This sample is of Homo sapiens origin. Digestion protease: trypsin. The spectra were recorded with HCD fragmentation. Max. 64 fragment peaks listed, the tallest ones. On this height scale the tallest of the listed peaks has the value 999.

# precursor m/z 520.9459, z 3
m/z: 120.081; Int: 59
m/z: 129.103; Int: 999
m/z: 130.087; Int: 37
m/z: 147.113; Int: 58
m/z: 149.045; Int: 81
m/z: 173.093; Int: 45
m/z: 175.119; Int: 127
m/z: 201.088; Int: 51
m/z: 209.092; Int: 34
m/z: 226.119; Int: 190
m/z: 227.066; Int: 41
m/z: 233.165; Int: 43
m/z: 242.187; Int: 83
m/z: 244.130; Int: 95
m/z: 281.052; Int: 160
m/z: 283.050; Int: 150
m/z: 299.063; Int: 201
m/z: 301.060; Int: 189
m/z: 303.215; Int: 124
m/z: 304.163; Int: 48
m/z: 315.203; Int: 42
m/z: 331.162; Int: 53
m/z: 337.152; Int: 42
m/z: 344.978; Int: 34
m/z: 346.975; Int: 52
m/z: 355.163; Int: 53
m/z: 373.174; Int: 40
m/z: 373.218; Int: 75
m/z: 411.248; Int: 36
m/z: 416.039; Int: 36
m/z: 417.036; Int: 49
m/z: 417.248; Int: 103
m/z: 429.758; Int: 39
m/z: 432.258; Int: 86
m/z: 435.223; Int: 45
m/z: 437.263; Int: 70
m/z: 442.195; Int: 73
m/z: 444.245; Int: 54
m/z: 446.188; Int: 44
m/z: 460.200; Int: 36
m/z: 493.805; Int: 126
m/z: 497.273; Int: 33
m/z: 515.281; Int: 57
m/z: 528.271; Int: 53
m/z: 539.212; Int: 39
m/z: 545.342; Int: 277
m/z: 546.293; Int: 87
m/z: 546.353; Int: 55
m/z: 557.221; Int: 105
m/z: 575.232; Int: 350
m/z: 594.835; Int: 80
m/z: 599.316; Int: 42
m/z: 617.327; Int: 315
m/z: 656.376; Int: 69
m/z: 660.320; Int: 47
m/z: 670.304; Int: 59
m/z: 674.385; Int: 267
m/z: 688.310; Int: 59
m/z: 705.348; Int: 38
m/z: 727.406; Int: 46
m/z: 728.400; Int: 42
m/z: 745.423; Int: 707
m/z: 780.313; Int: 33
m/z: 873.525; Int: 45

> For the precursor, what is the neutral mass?
Using (m/z − 1.00728) × 3, the mass is 1559.816 Da.

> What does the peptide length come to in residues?
A total of 13 residues.

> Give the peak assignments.
ion	m/z
y1-H2O+	129.103
y1-NH3+	130.087
y1+	147.113
internal AE-CO	173.093
internal AE	201.088
b2-H2O+	227.066
internal LK	242.187
internal DK	244.130
y2+	303.215
internal DKS	331.162
b3-H2O+	355.163
b3+	373.174
y6++	373.218
y3+	432.258
b8-H2O++	435.223
y7++	437.263
b4-H2O+	442.195
internal KSDL	444.245
internal DKSD	446.188
y8++	493.805
y4+	545.342
b5-H2O+	557.221
b5+	575.232
y10++	594.835
y5-H2O+	656.376
a6+	660.320
b6-H2O+	670.304
y5+	674.385
b6+	688.310
y6-H2O+	727.406
y6-NH3+	728.400
y6+	745.423
y7+	873.525

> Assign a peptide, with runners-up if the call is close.
[Acetyl]-SDKSDLKAELERK (0.99)

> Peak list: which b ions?
b3, b5 and b6.

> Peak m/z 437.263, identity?
The peak at m/z 437.263 comes from y7++, that is, the last 7 residues (KAELERK), charge 2+.

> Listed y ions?
y1, y2, y3, y4, y5, y6, y7, y8 and y10.

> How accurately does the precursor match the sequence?
Using the theoretical m/z of 520.9458, one obtains an error of +0.2 ppm.